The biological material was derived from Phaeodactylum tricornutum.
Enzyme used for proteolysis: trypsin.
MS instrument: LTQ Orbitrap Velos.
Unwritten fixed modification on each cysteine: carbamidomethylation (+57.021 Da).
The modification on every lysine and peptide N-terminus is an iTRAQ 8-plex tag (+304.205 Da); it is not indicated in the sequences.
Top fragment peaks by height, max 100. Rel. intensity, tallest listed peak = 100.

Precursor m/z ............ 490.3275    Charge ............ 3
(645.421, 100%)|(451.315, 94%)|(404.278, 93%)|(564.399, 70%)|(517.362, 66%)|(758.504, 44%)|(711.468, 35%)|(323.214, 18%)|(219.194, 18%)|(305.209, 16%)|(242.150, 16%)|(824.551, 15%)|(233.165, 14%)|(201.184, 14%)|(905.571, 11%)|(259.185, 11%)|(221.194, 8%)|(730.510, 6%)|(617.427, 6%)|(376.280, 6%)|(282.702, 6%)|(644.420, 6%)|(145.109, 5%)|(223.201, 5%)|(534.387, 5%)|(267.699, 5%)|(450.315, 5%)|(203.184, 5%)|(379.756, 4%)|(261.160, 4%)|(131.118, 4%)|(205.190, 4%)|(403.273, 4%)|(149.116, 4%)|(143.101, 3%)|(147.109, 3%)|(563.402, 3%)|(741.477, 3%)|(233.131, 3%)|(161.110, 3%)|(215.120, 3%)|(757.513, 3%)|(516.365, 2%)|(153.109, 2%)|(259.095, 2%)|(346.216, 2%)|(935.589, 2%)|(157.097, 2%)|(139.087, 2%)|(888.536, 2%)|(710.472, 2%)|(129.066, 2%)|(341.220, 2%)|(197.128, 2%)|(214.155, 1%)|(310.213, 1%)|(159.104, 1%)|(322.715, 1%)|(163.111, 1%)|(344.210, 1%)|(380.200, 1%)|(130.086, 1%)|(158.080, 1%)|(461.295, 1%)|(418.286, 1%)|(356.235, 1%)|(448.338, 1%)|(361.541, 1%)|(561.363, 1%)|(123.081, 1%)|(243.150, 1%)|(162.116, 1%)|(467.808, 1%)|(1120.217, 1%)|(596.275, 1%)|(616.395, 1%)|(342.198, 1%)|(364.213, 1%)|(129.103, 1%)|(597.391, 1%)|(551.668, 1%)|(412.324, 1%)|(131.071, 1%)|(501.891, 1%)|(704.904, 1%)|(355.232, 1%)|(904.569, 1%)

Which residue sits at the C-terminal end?
Lysine, written K.

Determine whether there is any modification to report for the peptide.
Nope.

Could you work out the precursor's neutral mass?
Multiplying (m/z − 1.00728) by 3 gives a neutral mass of 1467.961 Da.

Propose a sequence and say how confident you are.
VIQLFLK
ID confidence: high
Lower-ranked matches: nothing close

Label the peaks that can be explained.
| m/z | ion |
|---|---|
| 451.315 | y1 |
| 564.399 | y2 |
| 282.702 | y2++ |
| 711.468 | y3 |
| 356.235 | y3++ |
| 824.551 | y4 |
| 404.278 | b1 |
| 517.362 | b2 |
| 645.421 | b3 |
| 758.504 | b4 |
| 905.571 | b5 |
| 935.589 | y5-NH3 |
| 741.477 | b4-NH3 |
| 888.536 | b5-NH3 |
| 376.280 | a1 |
| 617.427 | a3 |
| 730.510 | a4 |
| 214.155 | int(IQ-CO) |
| 233.165 | int(LF-CO) |
| 242.150 | int(IQ) |
| 261.160 | int(LF) |
| 355.232 | int(IQL) |
| 305.209 | whole tag |

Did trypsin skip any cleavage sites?
Missed cleavages: none.